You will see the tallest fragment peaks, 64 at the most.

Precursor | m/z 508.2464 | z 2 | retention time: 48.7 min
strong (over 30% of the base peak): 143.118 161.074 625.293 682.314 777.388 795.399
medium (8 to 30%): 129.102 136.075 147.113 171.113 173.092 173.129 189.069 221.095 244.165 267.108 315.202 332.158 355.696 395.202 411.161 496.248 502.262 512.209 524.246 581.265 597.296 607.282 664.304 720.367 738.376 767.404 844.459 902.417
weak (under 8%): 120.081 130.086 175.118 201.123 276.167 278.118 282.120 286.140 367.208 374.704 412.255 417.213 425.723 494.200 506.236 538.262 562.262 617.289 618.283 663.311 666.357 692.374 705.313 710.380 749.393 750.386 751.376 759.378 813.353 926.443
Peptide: IGSHETLGMA
Confidence in the match: confident, 99%
Other possibilities: -
Molecular formula: C42H70N12O15S; Monoisotopic mass: 1014.4804 Da; Share of listed intensity explained: 57%; Bond coverage: 7 of 9; Peptide ends: one end was not made by the enzyme; Residues whose order the peaks leave open: I1-G2, S3-H4
Fragment assignments:
y2+: 221.095
y3+: 278.118
b2+: 171.113
b4+: 395.202
b5+: 524.246
b6+: 625.293
b7+: 738.376
b8+: 795.399
b9+: 926.443
b5-H2O+: 506.236
b6-H2O+: 607.282
b7-H2O+: 720.367
b8-H2O+: 777.388
a2+: 143.118
a4+: 367.208
a5+: 496.248
a6+: 597.296
a7+: 710.380
a8+: 767.404
int GM-CO: 161.074
int GM: 189.069
int HE: 267.108
int GSH: 282.120
int GSHE: 411.161

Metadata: Organism(s): Marchantia polymorpha. The proteins had been digested by trypsin. Spectra were acquired by HCD fragmentation; the instrument was Orbitrap Exploris 480.